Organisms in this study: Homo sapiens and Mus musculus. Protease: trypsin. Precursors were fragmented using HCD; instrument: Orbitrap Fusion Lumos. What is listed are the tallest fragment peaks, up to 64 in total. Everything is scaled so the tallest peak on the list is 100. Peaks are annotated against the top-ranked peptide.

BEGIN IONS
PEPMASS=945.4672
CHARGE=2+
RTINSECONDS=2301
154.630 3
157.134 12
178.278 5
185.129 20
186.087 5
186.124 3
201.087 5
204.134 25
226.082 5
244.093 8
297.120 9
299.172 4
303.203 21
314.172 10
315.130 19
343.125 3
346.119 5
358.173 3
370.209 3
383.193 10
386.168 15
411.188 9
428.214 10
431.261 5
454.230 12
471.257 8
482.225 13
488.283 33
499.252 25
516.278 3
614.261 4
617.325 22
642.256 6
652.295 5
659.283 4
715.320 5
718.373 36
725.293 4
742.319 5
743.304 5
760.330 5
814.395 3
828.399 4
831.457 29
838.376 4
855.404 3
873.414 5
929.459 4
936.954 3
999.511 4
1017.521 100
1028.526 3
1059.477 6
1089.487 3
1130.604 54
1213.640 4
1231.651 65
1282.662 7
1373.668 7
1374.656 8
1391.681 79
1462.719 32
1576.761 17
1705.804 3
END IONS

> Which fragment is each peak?
y2 +GK at 204.134; y3 +V at 303.203; y4 +Q at 431.261; y5 +G at 488.283; y6 +E at 617.325; y7 +T at 718.373; y8 +L at 831.457; y10 +AD at 1017.521; y11 +L at 1130.604; y12 +T at 1231.651; y13 +C[Carbamidomethyl] at 1391.681; y14 +A at 1462.719; y15 +N at 1576.761; y16 +E at 1705.804; b2 +LA at 185.129; b3 +E at 314.172; b4 +N at 428.214; b5 +A at 499.252; b6 +C[Carbamidomethyl] at 659.283; b7 +T at 760.330; b8 +L at 873.414; b10 +AD at 1059.477; y2-H2O at 186.124; y5-NH3 at 471.257; y9-NH3 at 929.459; y10-H2O at 999.511; y12-H2O at 1213.640; y13-H2O at 1373.668; y13-NH3 at 1374.656; b4-NH3 at 411.188; b5-NH3 at 482.225; b6-NH3 at 642.256; b7-H2O at 742.319; b7-NH3 at 743.304; b8-H2O at 855.404; a2 at 157.134; parent-NH3^2 at 936.954; internal NA at 186.087; internal AE at 201.087; internal EN-H2O at 226.082; internal EN at 244.093; internal AEN-H2O at 297.120; internal AEN at 315.130; internal NAC[Carbamidomethyl] at 346.119; internal AENA at 386.168

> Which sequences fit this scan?
LAENAC[Carbamidomethyl]TLADLTEGQVGK
Conf.: almost certain, 99%

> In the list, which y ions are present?
y2, y3, y4, y5, y6, y7, y8, y10, y11, y12, y13, y14, y15 and y16.

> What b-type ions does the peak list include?
b2, b3, b4, b5, b6, b7, b8 and b10.